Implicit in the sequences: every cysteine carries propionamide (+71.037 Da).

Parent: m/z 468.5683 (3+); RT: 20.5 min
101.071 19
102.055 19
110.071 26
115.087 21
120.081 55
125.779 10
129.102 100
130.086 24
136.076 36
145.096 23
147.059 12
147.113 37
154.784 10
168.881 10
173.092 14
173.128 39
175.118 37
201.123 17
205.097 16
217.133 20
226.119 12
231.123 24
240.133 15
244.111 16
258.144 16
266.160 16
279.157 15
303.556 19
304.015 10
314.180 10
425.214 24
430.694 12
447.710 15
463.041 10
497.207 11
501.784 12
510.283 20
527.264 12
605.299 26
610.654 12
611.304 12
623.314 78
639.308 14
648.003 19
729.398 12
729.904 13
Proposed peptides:
1. KHPFPCPTSYR [99%]
Mods: only the fixed ones | Chemical formula: C64H94N18O16S | Theoretical neutral mass: 1402.6816 Da | Precursor mass error: +1.1 ppm | Explained intensity: 33% | Source protein: NADPH--cytochrome P450 reductase (POR, Q3SYT8) | Location: 358-368 | Taxon: Bos taurus | Precursor neutral mass: 1402.683 Da
Ion assignments:
| m/z | ion |
|---|---|
| 175.118 | y1 |
| 425.214 | y3 |
| 623.314 | y5 |
| 447.710 | y7^2 |
| 266.160 | b2 |
| 510.283 | b4 |
| 605.299 | y5-H2O |
| 110.071 | immonium H |
| 120.081 | immonium F |
| 136.076 | immonium Y |

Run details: The sample comes from Bos taurus. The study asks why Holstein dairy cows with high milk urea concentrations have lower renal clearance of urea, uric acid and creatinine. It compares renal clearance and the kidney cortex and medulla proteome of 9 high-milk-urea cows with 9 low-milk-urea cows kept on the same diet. enzyme=trypsin. The measurements were made on Q Exactive HF.